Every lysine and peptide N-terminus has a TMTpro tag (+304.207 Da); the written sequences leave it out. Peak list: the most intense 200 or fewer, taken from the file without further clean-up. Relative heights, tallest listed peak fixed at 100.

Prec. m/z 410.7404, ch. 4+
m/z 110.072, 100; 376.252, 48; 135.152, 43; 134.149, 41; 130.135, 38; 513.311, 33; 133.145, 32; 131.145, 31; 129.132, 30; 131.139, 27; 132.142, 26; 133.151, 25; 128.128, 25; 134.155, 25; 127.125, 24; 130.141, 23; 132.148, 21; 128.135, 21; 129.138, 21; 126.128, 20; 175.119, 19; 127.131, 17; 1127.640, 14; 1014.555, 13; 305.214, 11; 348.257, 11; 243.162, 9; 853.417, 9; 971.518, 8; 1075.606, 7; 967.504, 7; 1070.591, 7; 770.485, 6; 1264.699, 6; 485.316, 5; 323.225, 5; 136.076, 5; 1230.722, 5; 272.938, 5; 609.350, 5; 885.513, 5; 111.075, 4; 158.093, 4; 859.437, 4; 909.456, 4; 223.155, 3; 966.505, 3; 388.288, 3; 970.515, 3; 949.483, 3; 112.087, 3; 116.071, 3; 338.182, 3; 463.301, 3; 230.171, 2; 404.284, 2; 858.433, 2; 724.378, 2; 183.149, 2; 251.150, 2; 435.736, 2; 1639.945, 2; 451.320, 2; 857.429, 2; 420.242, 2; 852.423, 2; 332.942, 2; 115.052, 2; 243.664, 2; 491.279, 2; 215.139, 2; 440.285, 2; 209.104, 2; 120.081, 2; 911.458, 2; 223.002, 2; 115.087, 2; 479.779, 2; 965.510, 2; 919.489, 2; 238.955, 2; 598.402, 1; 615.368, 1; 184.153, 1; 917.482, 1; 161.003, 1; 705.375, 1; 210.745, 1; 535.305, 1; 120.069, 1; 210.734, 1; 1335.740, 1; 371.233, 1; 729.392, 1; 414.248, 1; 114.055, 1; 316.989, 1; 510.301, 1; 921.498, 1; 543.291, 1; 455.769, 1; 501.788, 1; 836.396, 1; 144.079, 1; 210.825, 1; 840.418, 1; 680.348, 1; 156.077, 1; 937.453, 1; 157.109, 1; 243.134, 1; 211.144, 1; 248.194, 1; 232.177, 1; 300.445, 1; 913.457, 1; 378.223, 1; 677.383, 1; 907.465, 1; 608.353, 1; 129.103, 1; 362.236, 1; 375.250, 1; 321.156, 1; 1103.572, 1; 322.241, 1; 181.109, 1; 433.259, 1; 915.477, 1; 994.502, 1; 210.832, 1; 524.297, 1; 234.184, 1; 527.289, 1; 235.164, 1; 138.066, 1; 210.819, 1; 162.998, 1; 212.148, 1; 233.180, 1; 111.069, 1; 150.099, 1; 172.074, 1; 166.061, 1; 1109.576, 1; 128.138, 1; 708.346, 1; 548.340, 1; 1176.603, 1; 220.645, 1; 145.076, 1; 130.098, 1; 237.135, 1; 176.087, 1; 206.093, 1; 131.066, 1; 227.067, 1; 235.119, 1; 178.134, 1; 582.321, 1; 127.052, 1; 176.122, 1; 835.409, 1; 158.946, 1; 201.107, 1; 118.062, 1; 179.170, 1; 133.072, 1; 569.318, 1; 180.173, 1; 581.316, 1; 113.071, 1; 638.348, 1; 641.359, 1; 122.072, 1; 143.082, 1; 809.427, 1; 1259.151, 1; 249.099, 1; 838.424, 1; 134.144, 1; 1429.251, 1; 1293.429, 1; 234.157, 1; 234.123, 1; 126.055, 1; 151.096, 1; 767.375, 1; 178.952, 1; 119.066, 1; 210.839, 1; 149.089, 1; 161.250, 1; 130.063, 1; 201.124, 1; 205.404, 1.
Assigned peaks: 110.072 [H immonium]; 111.075 [H immonium iso1]; 112.087 [R-17 immonium]; 126.128 [reporter ion]; 127.125 [reporter ion]; 127.131 [reporter ion]; 128.128 [reporter ion]; 128.135 [reporter ion]; 128.138 [reporter ion]; 129.132 [reporter ion]; 129.138 [reporter ion]; 130.135 [reporter ion]; 130.141 [reporter ion]; 131.139 [reporter ion]; 131.145 [reporter ion]; 132.142 [reporter ion]; 132.148 [reporter ion]; 133.145 [reporter ion]; 133.151 [reporter ion]; 134.144 [reporter ion]; 134.149 [reporter ion]; 134.155 [reporter ion]; 135.152 [reporter ion]; 136.076 [Y immonium]; 157.109 [y_1-18]; 158.093 [y_1-17]; 175.119 [y_1]; 176.122 [y_1 iso1]; 215.139 [int(LE-28)]; 223.155 [int(HL-28)]; 243.134 [int(LE)]; 251.150 [int(HL)]; 305.214 [intact tag]; 321.156 [y_2-17]; 338.182 [y_2]; 348.257 [a_1]; 376.252 [b_1]; 378.223 [b_4^2]; 435.736 [b_5^2]; 485.316 [a_2]; 513.311 [b_2]; 548.340 [int(DK)]; 598.402 [a_3]; 677.383 [int(EDK)]; 770.485 [y_3]; 885.513 [y_4]; 1014.555 [y_5]; 1127.640 [y_6]; 1264.699 [y_7]; 1639.945 [precursor]
Peptide matches: {"AHLEDKYR": "confident, 99%"}
PTMs: only the fixed ones
Backbone bonds with an ion: 7 of 7
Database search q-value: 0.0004
From protein: Dystrophin (DMD, P11532)
Protein positions: 3209-3216
Precursor neutral mass: 1638.932 Da

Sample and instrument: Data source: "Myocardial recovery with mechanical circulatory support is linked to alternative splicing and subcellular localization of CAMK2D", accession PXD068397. The biological material was derived from Homo sapiens. Digested with trypsin. Data acquired on Q Exactive HF-X. These are deconvoluted peaks, so an ion of higher charge, the precursor included, can appear at its 1+ m/z.